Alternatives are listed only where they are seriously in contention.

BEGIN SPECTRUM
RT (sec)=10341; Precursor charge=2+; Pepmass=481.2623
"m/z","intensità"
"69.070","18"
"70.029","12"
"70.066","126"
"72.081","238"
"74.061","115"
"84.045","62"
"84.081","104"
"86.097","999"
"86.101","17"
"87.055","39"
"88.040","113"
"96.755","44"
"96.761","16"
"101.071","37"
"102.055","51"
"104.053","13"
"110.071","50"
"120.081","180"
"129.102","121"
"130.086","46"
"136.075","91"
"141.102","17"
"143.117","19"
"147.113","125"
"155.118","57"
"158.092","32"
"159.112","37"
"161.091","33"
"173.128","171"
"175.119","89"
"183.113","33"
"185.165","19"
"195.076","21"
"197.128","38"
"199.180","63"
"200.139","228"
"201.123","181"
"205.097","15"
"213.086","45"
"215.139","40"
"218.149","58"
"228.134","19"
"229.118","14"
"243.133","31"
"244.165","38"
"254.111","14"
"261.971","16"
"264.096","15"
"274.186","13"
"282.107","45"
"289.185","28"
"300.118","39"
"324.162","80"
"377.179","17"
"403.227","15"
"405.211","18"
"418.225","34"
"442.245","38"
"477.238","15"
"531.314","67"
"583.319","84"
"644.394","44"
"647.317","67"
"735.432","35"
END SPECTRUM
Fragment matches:
74.061  T immonium
84.045  E-H2O immonium
84.081  K-NH3 immonium
86.097  L/I immonium
102.055  a1
129.102  y1-H2O
130.086  y1-NH3
147.113  y1
200.139  y2-H2O
201.123  y2-NH3
213.086  b2-H2O
218.149  y2
289.185  y3
300.118  b3-H2O
418.225  y4
531.314  y5
644.394  y6
Proposed peptide: [Acetyl]-STSLIEAAK (confidence 0.99)
Theoretical neutral mass: 960.5128 Da | Precursor error: -2.8 ppm | Backbone bonds with an ion: 6 of 8 | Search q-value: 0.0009 | Measured neutral mass: 960.510 Da | Residues the ladder does not order: S1-S3

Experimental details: Sampled organism(s): Trichoplax sp. H2. Experimental condition: material: whole animals. Enzyme used for proteolysis: trypsin. Mass spectrometer Q Exactive, fragmentation HCD.